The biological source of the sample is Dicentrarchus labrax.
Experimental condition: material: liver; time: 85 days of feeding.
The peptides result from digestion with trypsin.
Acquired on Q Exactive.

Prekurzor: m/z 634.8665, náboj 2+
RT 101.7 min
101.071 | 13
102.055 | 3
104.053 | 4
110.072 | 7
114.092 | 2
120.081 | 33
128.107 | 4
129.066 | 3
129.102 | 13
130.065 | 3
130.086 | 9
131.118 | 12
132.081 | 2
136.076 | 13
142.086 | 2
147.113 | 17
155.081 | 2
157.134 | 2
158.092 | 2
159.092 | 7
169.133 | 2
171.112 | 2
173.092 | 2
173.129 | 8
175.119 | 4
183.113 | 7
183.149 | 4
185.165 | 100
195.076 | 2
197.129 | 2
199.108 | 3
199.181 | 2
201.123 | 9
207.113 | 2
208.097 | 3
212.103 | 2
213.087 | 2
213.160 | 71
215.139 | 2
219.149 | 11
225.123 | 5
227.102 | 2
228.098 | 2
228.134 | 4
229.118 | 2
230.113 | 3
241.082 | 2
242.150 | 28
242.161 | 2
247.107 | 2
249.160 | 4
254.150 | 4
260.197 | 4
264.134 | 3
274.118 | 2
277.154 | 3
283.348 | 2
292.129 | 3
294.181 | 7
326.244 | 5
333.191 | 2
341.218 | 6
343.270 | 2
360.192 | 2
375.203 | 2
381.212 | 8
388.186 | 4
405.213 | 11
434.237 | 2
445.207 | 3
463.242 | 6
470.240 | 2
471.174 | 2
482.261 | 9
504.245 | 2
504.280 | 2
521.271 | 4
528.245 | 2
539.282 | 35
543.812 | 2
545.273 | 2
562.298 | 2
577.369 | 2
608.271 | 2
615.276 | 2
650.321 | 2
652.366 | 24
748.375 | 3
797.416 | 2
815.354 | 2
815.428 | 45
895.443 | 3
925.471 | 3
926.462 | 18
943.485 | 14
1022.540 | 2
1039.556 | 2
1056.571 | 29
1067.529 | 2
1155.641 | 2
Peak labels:
immonium Q	101.071
immonium F	120.081
y1-H2O	129.102
y1-NH3	130.086
immonium Y	136.076
y1	147.113
internal LG	171.112
a2	185.165
b2	213.160
internal LQ	242.150
internal QY-CO	264.134
y2-NH3	277.154
internal QY	292.129
y2	294.181
b3	326.244
internal VLQ	341.218
y3	381.212
internal LQY	405.213
y8-H2O²⁺	463.242
y4	482.261
internal VLQY	504.280
y5-H2O	521.271
y5	539.282
y6	652.366
y7-H2O	797.416
y7	815.428
y8-H2O	925.471
y8-NH3	926.462
y8	943.485
y9	1056.571
y10	1155.641
Top candidate: IVLQYLGTSFK - 0.99
Modified residues: none
Calculated mass: 1267.7176 Da
Mass error: +0.6 ppm
Cleavages seen: 10 of 10
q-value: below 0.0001
From protein: Propionyl-CoA carboxylase alpha chain, mitochondrial (pcca, A0A8C4IAB3)
Protein positions: 584-594